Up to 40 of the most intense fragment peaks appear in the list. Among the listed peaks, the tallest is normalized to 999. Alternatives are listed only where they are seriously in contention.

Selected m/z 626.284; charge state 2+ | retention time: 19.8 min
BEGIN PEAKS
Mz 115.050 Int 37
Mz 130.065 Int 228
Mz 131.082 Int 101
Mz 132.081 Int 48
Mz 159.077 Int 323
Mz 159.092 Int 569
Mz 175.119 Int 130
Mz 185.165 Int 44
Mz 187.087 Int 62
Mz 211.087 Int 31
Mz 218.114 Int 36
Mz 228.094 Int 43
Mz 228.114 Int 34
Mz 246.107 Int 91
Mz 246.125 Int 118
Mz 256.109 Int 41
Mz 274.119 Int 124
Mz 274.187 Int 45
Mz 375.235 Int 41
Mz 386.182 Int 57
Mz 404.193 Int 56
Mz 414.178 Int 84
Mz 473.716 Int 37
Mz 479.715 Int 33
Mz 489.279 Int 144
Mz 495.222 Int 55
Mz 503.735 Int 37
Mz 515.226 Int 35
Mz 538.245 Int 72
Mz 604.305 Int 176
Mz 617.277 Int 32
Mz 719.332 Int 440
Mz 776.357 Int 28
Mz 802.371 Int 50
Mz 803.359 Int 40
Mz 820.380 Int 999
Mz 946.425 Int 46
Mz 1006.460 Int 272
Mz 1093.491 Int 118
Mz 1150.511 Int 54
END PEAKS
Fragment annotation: 175.119 [y1+]; 274.187 [y2+]; 375.235 [y3+]; 489.279 [y4+]; 604.305 [y5+]; 719.332 [y6+]; 820.380 [y7+]; 1006.460 [y8+]; 503.735 [y8++]; 1093.491 [y9+]; 1150.511 [y10+]; 159.077 [b2+]; 246.107 [b3+]; 802.371 [y7-H2O+]; 803.359 [y7-NH3+]; 495.222 [y8-NH3++]; 538.245 [y9-H2O++]; 414.178 [b4-H2O+]; 515.226 [b5-H2O+]; 131.082 [a2+]; 218.114 [a3+]; 617.277 [precursor-H2O++]; 246.125 [SW-CO internal]; 256.109 [SW-H2O internal]; 274.119 [SW internal]; 159.092 [W immonium]
Candidate: TGSWTDDNTVR (confident)
Formula: C51H78N16O21
Calculated mass: 1250.5527 Da
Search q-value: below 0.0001

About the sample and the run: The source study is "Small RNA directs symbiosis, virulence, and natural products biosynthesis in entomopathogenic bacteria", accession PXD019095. Species: Photorhabdus laumondii. Proteolytic enzyme: trypsin. The spectra were recorded on Q Exactive.